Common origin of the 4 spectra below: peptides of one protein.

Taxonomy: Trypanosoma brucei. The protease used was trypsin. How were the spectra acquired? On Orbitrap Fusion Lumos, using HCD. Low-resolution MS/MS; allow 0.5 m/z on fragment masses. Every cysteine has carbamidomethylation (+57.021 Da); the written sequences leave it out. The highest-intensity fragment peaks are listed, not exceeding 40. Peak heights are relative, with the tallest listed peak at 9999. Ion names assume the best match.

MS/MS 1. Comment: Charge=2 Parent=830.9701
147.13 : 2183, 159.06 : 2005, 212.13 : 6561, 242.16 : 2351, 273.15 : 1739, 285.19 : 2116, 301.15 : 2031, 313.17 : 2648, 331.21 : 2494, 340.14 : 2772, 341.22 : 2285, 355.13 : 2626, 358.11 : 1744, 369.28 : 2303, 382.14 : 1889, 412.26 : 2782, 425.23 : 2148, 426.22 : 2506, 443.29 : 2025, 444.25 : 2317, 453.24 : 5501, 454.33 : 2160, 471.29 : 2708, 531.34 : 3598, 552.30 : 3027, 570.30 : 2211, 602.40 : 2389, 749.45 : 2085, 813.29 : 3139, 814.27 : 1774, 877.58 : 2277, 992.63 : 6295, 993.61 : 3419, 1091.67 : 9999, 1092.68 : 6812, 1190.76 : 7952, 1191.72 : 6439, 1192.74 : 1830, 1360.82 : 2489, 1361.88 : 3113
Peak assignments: y10 1091.67 | y11 1190.76 | y10 M+1 1092.68 | b3-H2O 212.13 | y11 M+1 1191.72 | y9 992.63 | b6-H2O 453.24 | y5 531.34 | y9 M+1 993.61 | b7-H2O 552.30 | b5-H2O 340.14 | b6 471.29 | y3-H2O 313.17 | y3 331.21 | y13 1360.82 | y6 602.40 | y2-H2O 242.16 | y4 444.25 | y8 877.58 | b7 570.30 | y1 147.13 | b6-H2O M+1 454.33 | y7 749.45 | b4 301.15 | a6 443.29 | b2 159.06 | b5 358.11 | a4 273.15
Call: GTAAGLVVDQFASLAIK
Probability: 99%

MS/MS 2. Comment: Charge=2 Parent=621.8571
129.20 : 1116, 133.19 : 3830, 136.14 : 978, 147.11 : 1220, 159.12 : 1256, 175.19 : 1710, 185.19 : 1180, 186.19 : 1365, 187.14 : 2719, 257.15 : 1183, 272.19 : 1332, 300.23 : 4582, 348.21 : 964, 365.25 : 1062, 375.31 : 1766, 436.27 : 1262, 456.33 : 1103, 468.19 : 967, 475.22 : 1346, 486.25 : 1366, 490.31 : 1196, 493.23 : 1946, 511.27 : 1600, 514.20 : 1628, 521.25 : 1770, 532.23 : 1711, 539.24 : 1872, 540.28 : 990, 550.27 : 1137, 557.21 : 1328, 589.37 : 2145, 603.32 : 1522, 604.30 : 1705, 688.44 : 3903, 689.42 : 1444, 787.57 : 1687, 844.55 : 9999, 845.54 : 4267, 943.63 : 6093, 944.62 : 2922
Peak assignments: y8 844.55 | y9 943.63 | b3 300.23 | y8 M+1 845.54 | y6 688.44 | y9 M+1 944.62 | b2 187.14 | y5 589.37 | y3 375.31 | y1 175.19 | y7 787.57 | y6 M+1 689.42 | a3 272.19 | a2 159.12 | y4 490.31 | b5 456.33
Call: DAIVGVVVDTVR
Probability: 99%

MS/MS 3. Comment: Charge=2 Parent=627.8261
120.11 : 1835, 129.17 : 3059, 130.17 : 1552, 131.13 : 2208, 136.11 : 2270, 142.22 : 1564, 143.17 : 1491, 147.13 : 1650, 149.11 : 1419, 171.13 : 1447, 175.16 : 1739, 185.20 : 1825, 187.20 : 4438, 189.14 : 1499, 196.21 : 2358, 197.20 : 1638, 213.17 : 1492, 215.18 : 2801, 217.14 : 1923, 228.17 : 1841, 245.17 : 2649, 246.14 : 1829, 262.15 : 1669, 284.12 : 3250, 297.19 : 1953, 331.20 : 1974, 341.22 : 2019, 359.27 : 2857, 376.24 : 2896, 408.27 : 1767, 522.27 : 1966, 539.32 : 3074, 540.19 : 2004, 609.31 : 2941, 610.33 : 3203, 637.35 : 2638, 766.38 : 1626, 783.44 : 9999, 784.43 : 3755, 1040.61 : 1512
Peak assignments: y6 783.44 | a2 187.20 | y6 M+1 784.43 | b3-H2O 284.12 | y4 539.32 | y1-H2O 129.17 | y3 376.24 | b4 359.27 | b2 215.18 | y2-NH3 245.17 | imm. Y 136.11 | b4-H2O 341.22 | a4 331.20 | y4-NH3 522.27 | imm. F 120.11 | y2 262.15 | y1 147.13 | y6-NH3 766.38 | y9 1040.61
Call: ITSGIPFYNDK
Probability: 99%

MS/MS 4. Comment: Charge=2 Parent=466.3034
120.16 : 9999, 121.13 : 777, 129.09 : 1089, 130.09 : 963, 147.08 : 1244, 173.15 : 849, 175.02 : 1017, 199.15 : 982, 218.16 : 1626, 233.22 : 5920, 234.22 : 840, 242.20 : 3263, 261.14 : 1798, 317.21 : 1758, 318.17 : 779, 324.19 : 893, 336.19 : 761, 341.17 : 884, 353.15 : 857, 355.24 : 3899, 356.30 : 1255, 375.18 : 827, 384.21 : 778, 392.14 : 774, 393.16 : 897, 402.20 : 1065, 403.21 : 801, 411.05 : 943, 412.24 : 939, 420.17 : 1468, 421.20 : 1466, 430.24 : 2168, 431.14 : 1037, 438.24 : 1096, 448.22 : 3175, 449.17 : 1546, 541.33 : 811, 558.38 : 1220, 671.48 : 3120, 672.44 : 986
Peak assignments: a2 233.22 | y6 671.48 | y4 430.24 | b2 261.14 | y3 317.21 | y2 218.16 | y1 147.08 | y5 558.38 | y1-H2O 129.09 | y6 M+1 672.44 | y5-NH3 541.33 | y6++ 336.19
Call: FLIQLVAK
Probability: 99%

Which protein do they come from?
Uncharacterized protein (Tb05.27M3.474, Q57Z60).